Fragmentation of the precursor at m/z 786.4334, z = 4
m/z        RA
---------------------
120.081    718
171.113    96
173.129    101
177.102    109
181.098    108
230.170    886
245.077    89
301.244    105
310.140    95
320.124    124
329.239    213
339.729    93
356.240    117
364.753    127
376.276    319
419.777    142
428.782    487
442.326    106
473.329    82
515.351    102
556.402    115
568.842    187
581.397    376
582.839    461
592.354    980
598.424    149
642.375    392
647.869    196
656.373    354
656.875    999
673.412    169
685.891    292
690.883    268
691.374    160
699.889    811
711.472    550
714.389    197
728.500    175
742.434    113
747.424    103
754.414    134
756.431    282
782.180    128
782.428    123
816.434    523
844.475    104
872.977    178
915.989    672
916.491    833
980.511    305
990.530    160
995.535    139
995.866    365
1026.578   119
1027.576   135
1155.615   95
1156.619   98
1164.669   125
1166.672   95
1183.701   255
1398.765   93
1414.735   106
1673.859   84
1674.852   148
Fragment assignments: 376.276 y1; 728.500 y4; 364.753 y4 2+; 428.782 y5 2+; 1183.701 y8; 592.354 y8 2+; 656.875 y9 2+; 714.389 y10 2+; 816.434 y12 2+; 872.977 y13 2+; 916.491 y14 2+; 329.239 b1; 442.326 b2; 598.424 b3; 1164.669 b10; 582.839 b10 2+; 656.373 b11 2+; 1398.765 b12; 699.889 b12 2+; 756.431 b13 2+; 915.989 b16 2+; 980.511 b17 2+; 515.351 y2-NH3; 711.472 y4-NH3; 356.240 y4-NH3 2+; 1166.672 y8-NH3; 581.397 b3-NH3; 339.729 b4-NH3 2+; 690.883 b12-H2O 2+; 691.374 b12-NH3 2+; 747.424 b13-H2O 2+; 301.244 a1; 782.180 precursor-NH3 4+; 171.113 LG internal; 245.077 DE internal; 320.124 GFD internal; 120.081 immonium F; 230.170 cleaved tag; 782.428 precursor-NH3 4+ isotope
Peptide matches:
1. (tmt)-VLRPPGGGSNFSLGFDEPTEQPVRK(tmt) - 0.99
Modifications: a TMT 6/10/11-plex tag on the N-terminus and a TMT 6/10/11-plex tag on K25
Monoisotopic mass: 3141.6977 Da
Mass error: +2.2 ppm
Intensity explained: 77%
Cleavages seen: 13 of 24
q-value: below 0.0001
Protein's organism: Homo sapiens
Observed mass: 3141.704 Da

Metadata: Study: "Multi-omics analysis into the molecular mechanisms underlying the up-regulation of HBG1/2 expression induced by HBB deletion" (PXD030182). Sample: Homo sapiens. Sample details: strain: HUDEP2; material: cells; mixed conditions: wild type and HBB knockout. Digestion of the proteins employed trypsin. Measured on LTQ Orbitrap (HCD).